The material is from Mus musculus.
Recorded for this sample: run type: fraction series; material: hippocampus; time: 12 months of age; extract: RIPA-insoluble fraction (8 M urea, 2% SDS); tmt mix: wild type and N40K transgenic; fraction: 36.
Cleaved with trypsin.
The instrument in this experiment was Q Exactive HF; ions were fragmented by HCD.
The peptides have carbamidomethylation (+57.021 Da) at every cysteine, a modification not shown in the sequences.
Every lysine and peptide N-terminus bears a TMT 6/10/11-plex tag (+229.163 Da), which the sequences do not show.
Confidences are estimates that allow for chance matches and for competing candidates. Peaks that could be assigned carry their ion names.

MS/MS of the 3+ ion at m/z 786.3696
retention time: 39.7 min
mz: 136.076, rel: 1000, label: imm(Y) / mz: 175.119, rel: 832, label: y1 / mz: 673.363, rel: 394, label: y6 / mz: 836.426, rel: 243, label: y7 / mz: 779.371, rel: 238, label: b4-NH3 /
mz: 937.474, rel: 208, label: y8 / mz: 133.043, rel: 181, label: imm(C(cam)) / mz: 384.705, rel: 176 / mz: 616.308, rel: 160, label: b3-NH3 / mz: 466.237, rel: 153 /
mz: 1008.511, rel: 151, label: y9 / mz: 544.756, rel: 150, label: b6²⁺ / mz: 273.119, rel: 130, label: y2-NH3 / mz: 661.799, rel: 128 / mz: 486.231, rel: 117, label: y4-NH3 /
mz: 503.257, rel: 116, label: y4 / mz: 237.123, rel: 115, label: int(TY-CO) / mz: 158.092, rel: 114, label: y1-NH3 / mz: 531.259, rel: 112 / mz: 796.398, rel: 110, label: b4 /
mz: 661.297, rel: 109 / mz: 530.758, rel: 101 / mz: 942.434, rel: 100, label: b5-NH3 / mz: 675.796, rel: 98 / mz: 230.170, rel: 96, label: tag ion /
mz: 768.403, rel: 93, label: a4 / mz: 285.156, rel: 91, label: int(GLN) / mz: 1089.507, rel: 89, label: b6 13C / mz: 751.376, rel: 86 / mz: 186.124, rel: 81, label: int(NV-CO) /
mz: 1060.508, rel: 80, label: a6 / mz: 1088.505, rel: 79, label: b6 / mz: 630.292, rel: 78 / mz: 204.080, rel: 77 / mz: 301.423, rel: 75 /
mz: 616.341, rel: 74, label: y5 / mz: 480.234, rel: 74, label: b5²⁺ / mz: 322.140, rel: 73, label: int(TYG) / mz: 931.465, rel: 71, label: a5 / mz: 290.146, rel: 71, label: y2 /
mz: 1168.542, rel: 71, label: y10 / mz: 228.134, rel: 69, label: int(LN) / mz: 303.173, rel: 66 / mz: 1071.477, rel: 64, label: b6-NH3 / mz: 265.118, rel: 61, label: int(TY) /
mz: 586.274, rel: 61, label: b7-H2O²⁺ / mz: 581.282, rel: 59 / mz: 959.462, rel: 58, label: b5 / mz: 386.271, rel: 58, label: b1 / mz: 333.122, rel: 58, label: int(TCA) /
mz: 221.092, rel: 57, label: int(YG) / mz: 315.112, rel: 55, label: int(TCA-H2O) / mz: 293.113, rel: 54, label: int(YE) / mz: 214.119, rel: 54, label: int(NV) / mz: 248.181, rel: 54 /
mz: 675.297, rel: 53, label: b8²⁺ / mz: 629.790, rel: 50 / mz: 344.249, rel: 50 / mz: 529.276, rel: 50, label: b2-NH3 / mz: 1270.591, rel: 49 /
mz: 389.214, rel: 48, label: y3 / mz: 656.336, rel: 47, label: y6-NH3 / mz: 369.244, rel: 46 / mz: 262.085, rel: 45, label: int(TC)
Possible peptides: {"RCSYYETCATYGLNVDR": "99%"}
Modified residues: only the fixed ones | Chemical formula: C97[13C]4H154N27[15N]O33S2 | Mass error: +3.8 ppm | Backbone bonds with an ion: 14 of 16 | Residues whose order the peaks leave open: C2-Y4